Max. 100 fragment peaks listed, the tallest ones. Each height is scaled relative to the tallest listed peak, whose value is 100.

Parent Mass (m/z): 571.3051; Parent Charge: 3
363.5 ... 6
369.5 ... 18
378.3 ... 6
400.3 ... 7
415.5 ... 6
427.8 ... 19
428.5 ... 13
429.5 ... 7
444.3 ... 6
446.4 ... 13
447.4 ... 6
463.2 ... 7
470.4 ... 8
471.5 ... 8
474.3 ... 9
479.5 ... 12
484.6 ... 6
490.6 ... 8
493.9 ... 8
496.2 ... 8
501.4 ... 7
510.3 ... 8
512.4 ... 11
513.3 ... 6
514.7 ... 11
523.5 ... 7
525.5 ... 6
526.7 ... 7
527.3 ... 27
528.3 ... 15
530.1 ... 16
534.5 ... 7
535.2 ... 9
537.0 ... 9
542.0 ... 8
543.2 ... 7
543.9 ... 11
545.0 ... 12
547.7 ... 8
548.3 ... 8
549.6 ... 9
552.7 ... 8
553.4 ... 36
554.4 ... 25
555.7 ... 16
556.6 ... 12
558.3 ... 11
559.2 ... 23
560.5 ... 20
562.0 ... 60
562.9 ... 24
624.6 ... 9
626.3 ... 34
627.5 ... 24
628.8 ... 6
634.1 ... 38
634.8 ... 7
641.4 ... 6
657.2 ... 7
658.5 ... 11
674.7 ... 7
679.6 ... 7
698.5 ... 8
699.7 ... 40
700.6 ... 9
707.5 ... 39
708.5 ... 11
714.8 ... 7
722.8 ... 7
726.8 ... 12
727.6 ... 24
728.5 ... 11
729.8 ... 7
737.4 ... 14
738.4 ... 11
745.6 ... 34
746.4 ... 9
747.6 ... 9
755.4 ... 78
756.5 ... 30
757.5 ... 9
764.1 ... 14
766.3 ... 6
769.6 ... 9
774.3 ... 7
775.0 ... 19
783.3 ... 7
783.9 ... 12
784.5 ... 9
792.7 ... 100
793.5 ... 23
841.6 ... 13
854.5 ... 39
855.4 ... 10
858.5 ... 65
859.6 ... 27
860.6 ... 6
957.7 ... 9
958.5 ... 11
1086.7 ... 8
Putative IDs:
  KGIFPDSLVEVNEHK [99%]
PTMs: none
Formula: C77H122N20O24
Error: -0.4 ppm
Share of listed intensity explained: 41%
Backbone bonds with an ion: 9 of 14
Measured neutral mass: 1710.893 Da
Order not fixed by the main ion series: P5-S7, N12-K15
Labelled peaks: 792.7 y14^2 | 755.4 y6 | 858.5 b8 | 707.5 y12^2 | 854.5 y7 | 634.1 y11^2 | 626.3 y5 | 745.6 b7 | 756.5 y6 13C | 527.3 y4 | 859.6 b8 13C | 427.8 y7^2 | 764.1 y13^2 | 737.4 y6-18 | 446.4 b4 | 479.5 b9^2 | 543.9 b10^2 | 855.4 y7 13C | 746.4 b7 13C | 1086.7 b10 | 510.3 y4-17 | 525.5 b5-18

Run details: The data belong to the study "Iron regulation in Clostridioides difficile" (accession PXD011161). The origin of the sample is Clostridioides difficile 050-P50-2011. Conditions of this sample: material: cells (cytoplasmic proteome); genotype: wild type; treatment: high iron; dose: 15 µM iron; time: exponential growth phase; medium: Clostridium difficile minimal medium (CDMM). Protease for the digest: trypsin. Instrument: LTQ Orbitrap Elite; fragmentation: CID. Fragment tolerance: 0.5 m/z.